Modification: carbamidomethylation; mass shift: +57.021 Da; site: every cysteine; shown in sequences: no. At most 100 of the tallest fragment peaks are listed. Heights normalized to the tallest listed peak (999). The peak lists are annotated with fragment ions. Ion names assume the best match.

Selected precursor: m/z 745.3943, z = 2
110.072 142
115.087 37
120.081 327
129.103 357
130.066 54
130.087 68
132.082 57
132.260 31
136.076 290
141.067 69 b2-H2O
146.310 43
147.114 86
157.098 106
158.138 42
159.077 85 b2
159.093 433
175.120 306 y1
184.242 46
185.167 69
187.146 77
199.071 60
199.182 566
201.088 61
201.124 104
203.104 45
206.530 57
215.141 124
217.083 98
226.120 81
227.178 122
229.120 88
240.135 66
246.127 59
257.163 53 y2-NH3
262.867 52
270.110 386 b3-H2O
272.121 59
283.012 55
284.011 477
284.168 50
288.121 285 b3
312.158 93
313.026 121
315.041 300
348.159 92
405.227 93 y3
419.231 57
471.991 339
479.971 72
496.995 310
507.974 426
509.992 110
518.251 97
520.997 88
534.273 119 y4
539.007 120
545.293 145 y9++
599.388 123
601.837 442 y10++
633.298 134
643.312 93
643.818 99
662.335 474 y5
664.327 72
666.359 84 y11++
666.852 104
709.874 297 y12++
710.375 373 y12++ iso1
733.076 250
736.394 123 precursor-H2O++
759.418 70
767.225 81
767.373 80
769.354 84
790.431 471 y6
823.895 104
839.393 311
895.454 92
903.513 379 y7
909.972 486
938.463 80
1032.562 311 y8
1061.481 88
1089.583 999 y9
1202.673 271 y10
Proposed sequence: ASEIGELKQEMVR
Confidence in the match: 99%
Next best: n/a
Chemical formula: C62H108N18O22S | Precursor mass error: +9.0 ppm | Share of listed intensity explained: 39% | Backbone bonds with an ion: 11 of 12 | Protein: Ras and Rab interactor 2 (RIN2, Q8WYP3) | Location: 25-37 | Organism: Homo sapiens | Neutral mass: 1488.774 Da

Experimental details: Biological source: Homo sapiens. The fragments were produced by HCD.